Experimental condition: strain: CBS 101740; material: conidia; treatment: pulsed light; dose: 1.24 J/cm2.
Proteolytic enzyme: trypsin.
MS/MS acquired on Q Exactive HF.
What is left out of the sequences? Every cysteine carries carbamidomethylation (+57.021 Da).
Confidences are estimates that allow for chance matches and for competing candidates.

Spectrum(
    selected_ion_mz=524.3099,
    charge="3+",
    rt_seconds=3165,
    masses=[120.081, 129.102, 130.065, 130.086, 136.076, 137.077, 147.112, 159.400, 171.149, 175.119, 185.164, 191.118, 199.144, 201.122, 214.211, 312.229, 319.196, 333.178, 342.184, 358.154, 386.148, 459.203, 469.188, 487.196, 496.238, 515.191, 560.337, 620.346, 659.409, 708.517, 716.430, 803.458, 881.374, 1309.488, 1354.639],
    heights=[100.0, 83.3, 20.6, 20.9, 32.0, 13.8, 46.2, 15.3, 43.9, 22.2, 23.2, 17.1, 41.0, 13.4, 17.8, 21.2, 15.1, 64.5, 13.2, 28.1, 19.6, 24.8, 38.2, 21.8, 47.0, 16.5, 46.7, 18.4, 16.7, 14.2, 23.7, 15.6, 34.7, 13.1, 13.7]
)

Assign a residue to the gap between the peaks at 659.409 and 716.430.
The spacing comes out at 57.021. That corresponds to glycine (G), residue mass 57.021.

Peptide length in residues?
The peptide is 17 residues long.

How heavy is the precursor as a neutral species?
1569.908 Da, obtained as 3 × (m/z − 1.00728).

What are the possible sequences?
VVLITGANSGVGLATAK
Posterior probability: 0.99

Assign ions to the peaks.
- 129.102: y_1-H2O
- 130.086: y_1-NH3
- 147.112: y_1
- 171.149: a_2
- 199.144: b_2
- 201.122: y_2-NH3
- 312.229: b_3
- 319.196: y_3
- 560.337: y_6
- 659.409: y_7
- 716.430: y_8
- 803.458: y_9

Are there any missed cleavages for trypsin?
None.

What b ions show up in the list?
b2 and b3.

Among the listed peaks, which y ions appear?
y1, y3, y6, y7, y8 and y9.